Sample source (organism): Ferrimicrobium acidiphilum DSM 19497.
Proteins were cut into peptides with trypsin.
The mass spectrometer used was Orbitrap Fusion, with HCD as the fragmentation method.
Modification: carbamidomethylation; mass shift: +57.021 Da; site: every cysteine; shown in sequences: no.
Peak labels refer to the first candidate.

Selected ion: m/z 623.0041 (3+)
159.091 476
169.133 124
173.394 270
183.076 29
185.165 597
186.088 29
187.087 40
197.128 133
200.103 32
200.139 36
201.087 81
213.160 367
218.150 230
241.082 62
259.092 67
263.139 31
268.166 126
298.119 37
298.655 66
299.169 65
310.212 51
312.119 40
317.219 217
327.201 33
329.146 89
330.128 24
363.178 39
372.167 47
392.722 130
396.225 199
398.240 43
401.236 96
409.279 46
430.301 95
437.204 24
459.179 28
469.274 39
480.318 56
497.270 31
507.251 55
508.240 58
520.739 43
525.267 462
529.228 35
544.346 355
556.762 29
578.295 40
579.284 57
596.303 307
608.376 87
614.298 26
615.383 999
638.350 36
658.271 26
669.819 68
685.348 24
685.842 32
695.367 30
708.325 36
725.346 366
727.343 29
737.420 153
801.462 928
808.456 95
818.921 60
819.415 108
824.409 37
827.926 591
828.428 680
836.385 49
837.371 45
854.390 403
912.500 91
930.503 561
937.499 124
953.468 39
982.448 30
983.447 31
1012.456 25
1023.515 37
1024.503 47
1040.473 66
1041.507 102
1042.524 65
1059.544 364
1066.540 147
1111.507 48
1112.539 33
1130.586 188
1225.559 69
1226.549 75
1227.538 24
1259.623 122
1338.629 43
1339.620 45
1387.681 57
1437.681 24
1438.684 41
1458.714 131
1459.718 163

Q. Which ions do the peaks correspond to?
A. 159.091 = W immonium, 169.133 = int(PV-CO), 183.076 = int(EA-H2O), 185.165 = a2, 186.088 = int(AN), 197.128 = int(PV), 200.103 = int(AQ), 200.139 = y2-H2O, 201.087 = int(EA), 213.160 = b2, 218.150 = y2, 241.082 = int(EE-H2O), 259.092 = int(EE), 268.166 = int(PVA), 299.169 = int(VAQ), 310.212 = b3, 312.119 = int(EAE-H2O), 317.219 = y3, 327.201 = int(NIV), 329.146 = int(AQE), 330.128 = int(EAE), 372.167 = int(WAN), 392.722 = y7-NH3++, 396.225 = int(PVAQ), 398.240 = int(ANIV), 401.236 = y7++, 409.279 = b4, 430.301 = y4, 480.318 = b5, 525.267 = int(PVAQE), 544.346 = y5, 596.303 = int(PVAQEA), 608.376 = b6, 615.383 = y6, 737.420 = b7, 801.462 = y7, 808.456 = b8, 818.921 = y15-H2O++, 819.415 = y15-NH3++, 827.926 = y15++, 828.428 = y15++ M+1, 912.500 = y8-H2O, 930.503 = y8, 937.499 = b9, 1042.524 = y9-NH3, 1059.544 = y9, 1066.540 = b10, 1130.586 = y10, 1259.623 = y11, 1387.681 = y12, 1458.714 = y13, 1459.718 = y13 M+1

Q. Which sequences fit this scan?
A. VLPVAQEAEEWANIVAK, 99%

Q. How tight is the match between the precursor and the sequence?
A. Calculated m/z 623.0035 implies an error of +0.9 ppm.

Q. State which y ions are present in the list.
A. y2, y3, y4, y5, y6, y7, y8, y9, y10, y11, y12, y13 and y15.

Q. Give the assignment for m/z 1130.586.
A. The peak at m/z 1130.586 belongs to y10, i.e. the last 10 residues (AEEWANIVAK), charge 1+.